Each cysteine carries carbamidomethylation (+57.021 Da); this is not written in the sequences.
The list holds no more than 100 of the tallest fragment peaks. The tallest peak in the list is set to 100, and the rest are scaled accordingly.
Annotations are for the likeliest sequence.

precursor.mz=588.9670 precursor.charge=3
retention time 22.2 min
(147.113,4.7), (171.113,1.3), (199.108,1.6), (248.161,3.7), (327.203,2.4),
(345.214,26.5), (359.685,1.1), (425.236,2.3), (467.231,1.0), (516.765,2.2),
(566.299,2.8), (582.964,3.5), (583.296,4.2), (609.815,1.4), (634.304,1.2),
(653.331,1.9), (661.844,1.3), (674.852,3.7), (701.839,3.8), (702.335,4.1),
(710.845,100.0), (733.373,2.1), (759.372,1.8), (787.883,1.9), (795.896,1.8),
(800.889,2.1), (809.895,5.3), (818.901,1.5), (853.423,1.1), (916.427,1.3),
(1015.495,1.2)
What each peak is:
y1	147.113
int. PT-CO	171.113
int. PT	199.108
y2	248.161
y3-H2O	327.203
y3	345.214
b5++	359.685
b7++	467.231
b8++	516.765
b9++	566.299
precursor-H2O+++	582.964
precursor-NH3+++	583.296
b10++	609.815
y6	634.304
b11++	653.331
b12-H2O++	701.839
b12-NH3++	702.335
b12++	710.845
y7	733.373
b13++	759.372
y14-H2O++	795.896
b14-H2O++	800.889
b14++	809.895
b7-NH3	916.427
b8-NH3	1015.495
Best hit: RFREENTVVSSDPTK
Confidence: 99%
Not ruled out: none close
Modified residues: none
Molecular formula: C74H121N23O27
Share of listed intensity explained: 94%
Cleavages seen: 9 of 14
Protein: DNA annealing helicase and endonuclease ZRANB3 (ZRANB3, Q5FWF4)
Residues: 544-558
Precursor neutral mass: 1763.879 Da
Order not shown by the fragments: R1-E5, N6-T7

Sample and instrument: Species listed for the study: Homo sapiens and Mus musculus. Sample conditions: genotype: JMJD5 wild type. The digesting enzyme was trypsin. The instrument was Orbitrap Fusion Lumos, and the fragmentation method was HCD.